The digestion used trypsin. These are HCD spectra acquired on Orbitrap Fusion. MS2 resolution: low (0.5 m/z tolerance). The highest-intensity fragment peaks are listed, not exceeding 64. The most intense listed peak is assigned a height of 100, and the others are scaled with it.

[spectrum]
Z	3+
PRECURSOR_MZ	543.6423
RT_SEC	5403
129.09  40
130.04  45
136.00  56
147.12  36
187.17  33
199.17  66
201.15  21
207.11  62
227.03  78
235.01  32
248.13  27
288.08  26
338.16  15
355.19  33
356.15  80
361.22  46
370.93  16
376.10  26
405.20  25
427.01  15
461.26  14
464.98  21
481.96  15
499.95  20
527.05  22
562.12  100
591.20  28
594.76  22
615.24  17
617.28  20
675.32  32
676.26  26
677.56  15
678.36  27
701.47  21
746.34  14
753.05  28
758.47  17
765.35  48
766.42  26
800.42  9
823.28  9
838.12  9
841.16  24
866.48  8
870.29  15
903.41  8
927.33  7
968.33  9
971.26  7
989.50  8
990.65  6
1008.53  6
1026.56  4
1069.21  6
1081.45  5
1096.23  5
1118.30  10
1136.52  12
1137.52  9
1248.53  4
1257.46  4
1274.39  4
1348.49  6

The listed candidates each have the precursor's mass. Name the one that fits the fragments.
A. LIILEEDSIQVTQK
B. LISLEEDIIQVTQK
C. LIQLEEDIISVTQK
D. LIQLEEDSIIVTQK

Answer: C, LIQLEEDIISVTQK.

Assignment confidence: 99%
Fragment annotation: 562.12 -> y5; 227.03 -> b2; 199.17 -> a2; 129.09 -> y1-H2O; 147.12 -> y1; 355.19 -> b3; 675.32 -> y6; 678.36 -> b12++; 376.10 -> y3; 841.16 -> b7; 758.47 -> y13++; 338.16 -> b3-NH3 or y6++; 1136.52 -> b10-H2O; 1137.52 -> b10-H2O isotope; 823.28 -> b7-H2O; 903.41 -> y8; 1257.46 -> y11-NH3; 1274.39 -> y11